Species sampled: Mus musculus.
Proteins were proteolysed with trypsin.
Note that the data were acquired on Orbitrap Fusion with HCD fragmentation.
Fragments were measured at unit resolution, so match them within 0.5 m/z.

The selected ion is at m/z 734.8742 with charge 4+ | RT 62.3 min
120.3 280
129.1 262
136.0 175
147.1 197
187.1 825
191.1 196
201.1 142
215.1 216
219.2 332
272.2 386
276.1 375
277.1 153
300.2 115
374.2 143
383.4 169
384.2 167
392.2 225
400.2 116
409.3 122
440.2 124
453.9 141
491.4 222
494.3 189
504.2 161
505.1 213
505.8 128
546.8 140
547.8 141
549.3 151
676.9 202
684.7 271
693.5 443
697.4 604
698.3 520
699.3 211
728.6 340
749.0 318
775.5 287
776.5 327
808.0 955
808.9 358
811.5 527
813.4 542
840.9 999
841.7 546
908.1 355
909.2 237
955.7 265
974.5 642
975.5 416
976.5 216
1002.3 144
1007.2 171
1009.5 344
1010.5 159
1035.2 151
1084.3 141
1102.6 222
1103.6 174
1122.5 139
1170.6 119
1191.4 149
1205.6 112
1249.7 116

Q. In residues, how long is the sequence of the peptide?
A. Length: 28 residues.

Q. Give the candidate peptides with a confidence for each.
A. LTGHIGPVMCLTVTQTSNQHDLVVTGSK
Probability correct: 90%

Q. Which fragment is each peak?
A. 129.1 y1-H2O+, 147.1 y1+, 187.1 a2+, 215.1 b2+, 272.2 b3+, 374.2 y4-H2O+, 392.2 y4+, 409.3 b4+, 453.9 b9++, 491.4 y5+, 693.5 y13++, 775.5 b8+, 776.5 b15++, 808.0 y15++, 908.1 y17++, 955.7 y9+, 1007.2 y19-H2O++, 1009.5 b10+, 1010.5 b10+ iso1, 1205.6 b12-H2O+

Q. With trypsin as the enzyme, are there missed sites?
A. None.

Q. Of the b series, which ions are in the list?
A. b2, b3, b4, b8, b9, b10 and b15.